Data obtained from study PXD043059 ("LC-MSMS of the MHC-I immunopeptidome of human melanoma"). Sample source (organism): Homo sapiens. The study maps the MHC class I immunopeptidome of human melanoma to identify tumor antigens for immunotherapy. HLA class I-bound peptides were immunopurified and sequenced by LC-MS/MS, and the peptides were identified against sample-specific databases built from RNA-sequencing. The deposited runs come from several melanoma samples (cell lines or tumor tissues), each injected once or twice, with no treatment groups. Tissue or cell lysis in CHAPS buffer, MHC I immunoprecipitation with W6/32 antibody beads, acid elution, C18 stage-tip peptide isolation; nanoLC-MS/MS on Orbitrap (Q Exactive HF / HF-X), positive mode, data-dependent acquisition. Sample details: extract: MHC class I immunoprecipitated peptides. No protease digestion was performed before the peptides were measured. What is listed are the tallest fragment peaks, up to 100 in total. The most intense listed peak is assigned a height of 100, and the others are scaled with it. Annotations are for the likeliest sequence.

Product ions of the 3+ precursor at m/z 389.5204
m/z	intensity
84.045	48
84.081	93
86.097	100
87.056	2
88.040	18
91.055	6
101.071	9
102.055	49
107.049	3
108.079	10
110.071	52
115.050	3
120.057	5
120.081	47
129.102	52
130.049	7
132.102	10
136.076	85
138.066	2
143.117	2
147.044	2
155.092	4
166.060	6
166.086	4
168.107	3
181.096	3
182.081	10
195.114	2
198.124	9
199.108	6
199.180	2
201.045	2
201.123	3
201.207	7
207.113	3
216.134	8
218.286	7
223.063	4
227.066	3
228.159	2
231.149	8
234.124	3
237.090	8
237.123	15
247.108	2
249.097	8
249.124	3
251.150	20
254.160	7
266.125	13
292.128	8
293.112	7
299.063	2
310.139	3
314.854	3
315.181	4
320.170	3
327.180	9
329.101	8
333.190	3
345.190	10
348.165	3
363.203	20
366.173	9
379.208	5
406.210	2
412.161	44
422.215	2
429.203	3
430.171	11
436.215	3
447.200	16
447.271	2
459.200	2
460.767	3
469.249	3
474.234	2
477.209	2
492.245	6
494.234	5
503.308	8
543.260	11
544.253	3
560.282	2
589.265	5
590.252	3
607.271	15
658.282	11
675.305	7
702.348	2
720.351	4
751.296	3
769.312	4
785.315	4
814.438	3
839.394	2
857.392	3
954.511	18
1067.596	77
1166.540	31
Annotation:
m/z 84.05: immonium E-H2O
m/z 84.08: immonium K-NH3
m/z 86.10: immonium L/I
m/z 88.04: immonium D
m/z 101.07: immonium Q
m/z 102.06: immonium E
m/z 110.07: immonium H
m/z 120.08: immonium F
m/z 136.08: immonium Y
m/z 182.08: y1+
m/z 198.12: b2-H2O+
m/z 199.11: b2-NH3+
m/z 216.13: b2+
m/z 292.13: y2-H2O+
m/z 293.11: y2-NH3+
m/z 310.14: y2+
m/z 345.19: b3-H2O+
m/z 363.20: b3+
m/z 379.21: internal IHQ
m/z 430.17: y3-NH3+
m/z 447.20: y3+
m/z 474.23: b4-H2O+
m/z 492.25: b4+
m/z 494.23: internal DIHQ
m/z 543.26: y4-NH3+
m/z 560.28: y4+
m/z 589.27: b5-H2O+
m/z 590.25: b5-NH3+
m/z 607.27: b5+
m/z 658.28: y5-NH3+
m/z 675.31: y5+
m/z 702.35: b6-H2O+
m/z 720.35: b6+
m/z 839.39: b7-H2O+
m/z 1166.54: prec+
Rank 1: KSFEDIHQY - high, 99%
PTMs: none | Error: -0.9 ppm | Bonds covered: 7 of 8 | From protein: GTPase HRas (HRAS, P01112) | Residues: 88-96 | Protein's organism: Homo sapiens | Order taken from the database: K1-S2